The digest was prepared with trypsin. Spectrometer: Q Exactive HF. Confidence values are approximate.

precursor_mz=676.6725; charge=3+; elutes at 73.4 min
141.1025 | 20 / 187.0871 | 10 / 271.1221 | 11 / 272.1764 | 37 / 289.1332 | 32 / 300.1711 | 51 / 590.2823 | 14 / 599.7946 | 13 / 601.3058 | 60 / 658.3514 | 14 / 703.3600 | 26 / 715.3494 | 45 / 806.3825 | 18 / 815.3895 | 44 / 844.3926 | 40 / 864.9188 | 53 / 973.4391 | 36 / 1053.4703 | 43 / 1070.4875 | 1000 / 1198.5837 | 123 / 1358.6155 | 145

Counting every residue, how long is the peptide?
A total of 17 residues.

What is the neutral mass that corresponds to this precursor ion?
Multiplying (m/z − 1.00728) by 3 gives a neutral mass of 2026.996 Da.

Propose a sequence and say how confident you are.
LWVGTIC(+57.02)KPEENPNTNR
Match confidence: very strong, 99%

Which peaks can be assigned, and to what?
601.3058 (y(5)), 715.3494 (y(6) +N), 844.3926 (y(7) +E), 973.4391 (y(8) +E), 1070.4875 (y(9) +P), 1198.5837 (y(10) +K), 599.7946 (y(10)(2+)), 1358.6155 (y(11) +C(+57.02)), 815.3895 (y(14)(2+) +GTI), 864.9188 (y(15)(2+) +V), 300.1711 (b(2) +LW), 1053.4703 (y(9)-NH3), 806.3825 (y(14)-H2O(2+)), 272.1764 (a(2)), 289.1332 (internal C(+57.02)K)